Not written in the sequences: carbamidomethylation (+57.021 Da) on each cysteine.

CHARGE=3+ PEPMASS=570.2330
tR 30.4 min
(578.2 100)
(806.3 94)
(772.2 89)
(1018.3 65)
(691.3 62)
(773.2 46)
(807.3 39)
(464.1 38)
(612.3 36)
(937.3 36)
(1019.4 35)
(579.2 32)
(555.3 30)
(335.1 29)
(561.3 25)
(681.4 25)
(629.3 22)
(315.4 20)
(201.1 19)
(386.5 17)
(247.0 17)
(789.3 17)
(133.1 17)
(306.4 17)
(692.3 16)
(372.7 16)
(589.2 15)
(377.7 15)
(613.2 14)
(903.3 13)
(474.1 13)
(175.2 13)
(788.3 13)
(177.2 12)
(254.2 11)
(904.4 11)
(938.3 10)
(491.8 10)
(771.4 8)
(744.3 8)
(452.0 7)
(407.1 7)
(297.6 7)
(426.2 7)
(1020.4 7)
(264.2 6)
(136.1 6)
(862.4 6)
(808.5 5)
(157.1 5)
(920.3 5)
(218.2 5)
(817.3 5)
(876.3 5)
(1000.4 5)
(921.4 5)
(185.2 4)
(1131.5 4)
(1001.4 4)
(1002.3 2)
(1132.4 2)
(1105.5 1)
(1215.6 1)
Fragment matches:
  175.2 y1
  335.1 y2
  464.1 y3
  578.2 y4
  691.3 y5
  806.3 y6
  937.3 y7
  254.2 b2
  185.2 b3++
  426.2 b4
  555.3 b5
  612.3 b6
  772.2 b7
  386.5 b7++
  903.3 b8
  452.0 b8++
  1018.3 b9
  1131.5 b10
  157.1 y1-H2O
  561.3 y4-NH3
  788.3 y6-H2O
  789.3 y6-NH3
  920.3 y7-NH3
  377.7 b7-H2O++
  1000.4 b9-H2O
  579.2 y4 iso1
  613.2 b6 iso1
  692.3 y5 iso1
  773.2 b7 iso1
  807.3 y6 iso1
  938.3 y7 iso1
  1001.4 b9-H2O iso1
  1019.4 b9 iso1
  1132.4 b10 iso1
Putative peptide: RPDGEGCMDLNECR (near certain, 99%)
Modified residues: only the fixed ones
Molecular formula: C64H105N23O26S3
Explained intensity: 76%
Bond coverage: 12 of 13
Observed mass: 1707.677 Da

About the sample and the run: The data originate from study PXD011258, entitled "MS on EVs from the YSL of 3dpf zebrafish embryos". The analysed material came from Danio rerio. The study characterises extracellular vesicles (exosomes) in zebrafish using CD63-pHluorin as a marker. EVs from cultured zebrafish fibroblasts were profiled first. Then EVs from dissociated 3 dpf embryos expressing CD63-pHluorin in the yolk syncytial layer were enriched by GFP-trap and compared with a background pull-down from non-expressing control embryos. Sample details: material: extracellular vesicles. Digestion enzyme: trypsin. Fragment spectra were generated by HCD and measured on LTQ Orbitrap. Fragment m/z values are accurate only to about 0.5.